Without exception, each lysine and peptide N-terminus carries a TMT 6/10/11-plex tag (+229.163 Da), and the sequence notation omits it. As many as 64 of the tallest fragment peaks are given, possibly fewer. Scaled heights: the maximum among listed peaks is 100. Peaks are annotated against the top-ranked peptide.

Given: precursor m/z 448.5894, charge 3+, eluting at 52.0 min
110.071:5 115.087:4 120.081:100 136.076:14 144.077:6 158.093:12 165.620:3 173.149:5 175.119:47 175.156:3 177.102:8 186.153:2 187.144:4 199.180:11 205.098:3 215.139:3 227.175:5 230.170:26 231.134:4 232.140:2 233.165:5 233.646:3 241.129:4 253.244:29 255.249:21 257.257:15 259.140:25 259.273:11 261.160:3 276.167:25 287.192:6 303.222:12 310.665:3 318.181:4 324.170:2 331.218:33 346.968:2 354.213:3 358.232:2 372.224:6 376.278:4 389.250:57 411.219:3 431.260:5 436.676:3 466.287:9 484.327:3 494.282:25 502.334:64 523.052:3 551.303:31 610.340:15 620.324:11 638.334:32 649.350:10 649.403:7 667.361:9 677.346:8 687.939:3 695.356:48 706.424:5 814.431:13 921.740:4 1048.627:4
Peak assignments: 120.081 imm(F), 136.076 imm(Y), 158.093 y(1)-NH3, 175.119 y(1), 177.102 internal GF-CO, 187.144 internal IT-CO, 199.180 internal LI-CO, 205.098 internal GF, 215.139 internal IT, 227.175 internal LI, 230.170 intact tag, 233.165 internal FL-CO, 259.140 y(2)-NH3, 261.160 internal FL, 276.167 y(2), 303.222 a(1), 318.181 internal GFL, 331.218 b(1), 372.224 y(3)-NH3, 389.250 y(3), 466.287 a(2), 484.327 y(4)-H2O, 494.282 b(2), 502.334 y(4), 551.303 b(3), 610.340 a(4), 620.324 b(4)-H2O, 638.334 b(4), 649.403 y(5), 667.361 a(5), 677.346 b(5)-H2O, 695.356 b(5), 706.424 y(6)
Peptide: TYGSGFLITR
Confidence: 99%
Modified residues: only the fixed ones
Molecular formula: C59[13C]4H99N14[15N]O17
Error: +1.2 ppm
Intensity explained: 78%
Backbone bonds with an ion: 9 of 9
Taxon: Pisum sativum
Precursor neutral mass: 1342.746 Da

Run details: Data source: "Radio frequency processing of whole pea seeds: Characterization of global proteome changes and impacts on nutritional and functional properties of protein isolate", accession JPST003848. The sample originates from Lathyrus oleraceus subsp. oleraceus. Proteins were proteolysed with trypsin. Recorded on Q Exactive.